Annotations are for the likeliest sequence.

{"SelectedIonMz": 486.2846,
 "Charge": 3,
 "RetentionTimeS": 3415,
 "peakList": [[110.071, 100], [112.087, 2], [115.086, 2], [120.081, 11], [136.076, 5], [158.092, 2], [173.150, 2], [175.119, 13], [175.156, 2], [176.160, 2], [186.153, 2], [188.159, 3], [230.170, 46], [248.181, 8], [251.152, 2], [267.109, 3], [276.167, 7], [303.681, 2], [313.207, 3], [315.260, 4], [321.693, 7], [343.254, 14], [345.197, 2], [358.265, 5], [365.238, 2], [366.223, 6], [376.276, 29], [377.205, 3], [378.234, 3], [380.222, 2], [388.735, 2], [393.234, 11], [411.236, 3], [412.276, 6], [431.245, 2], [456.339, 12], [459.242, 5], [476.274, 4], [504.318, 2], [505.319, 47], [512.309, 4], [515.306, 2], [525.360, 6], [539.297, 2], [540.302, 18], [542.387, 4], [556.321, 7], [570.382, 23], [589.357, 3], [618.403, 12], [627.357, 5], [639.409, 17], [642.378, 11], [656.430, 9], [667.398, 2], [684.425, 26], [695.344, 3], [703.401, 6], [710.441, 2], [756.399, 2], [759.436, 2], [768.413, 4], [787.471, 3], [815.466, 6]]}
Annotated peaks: immonium H at 110.071, intact tag at 230.170, HE internal at 267.109, a(1) at 315.260, y(3)^2+ at 321.693, b(1) at 343.254, y(1)-H2O at 358.265, y(1) at 376.276, b(2) at 456.339, y(2) at 505.319, a(3) at 542.387, b(3) at 570.382, y(3) at 642.378, a(4) at 656.430, b(4)-NH3 at 667.398, b(4) at 684.425, y(4)-NH3 at 756.399, a(5) at 787.471, b(5) at 815.466
Best match: [+229.1629]-LLNNMHEK[+229.1629] (0.99)
Formula: C58[13C]8H111N15[15N]2O17S; Monoisotopic mass: 1455.8274 Da; Precursor error: +3.2 ppm; Matched intensity: 62%; Backbone bonds with an ion: 7 of 7; From protein: Histone-lysine N-methyltransferase, H3 lysine-36 specific (NSD1, Q96L73); Residues: 838-845; Organism: Homo sapiens; Order not fixed by the main ion series: none

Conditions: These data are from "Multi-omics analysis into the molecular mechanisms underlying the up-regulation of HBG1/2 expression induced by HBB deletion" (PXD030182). Biological source: Homo sapiens. Sample details: strain: HUDEP2; material: cells; mixed conditions: wild type and HBB knockout. The protease here was trypsin. MS/MS on LTQ Orbitrap, fragmentation by HCD.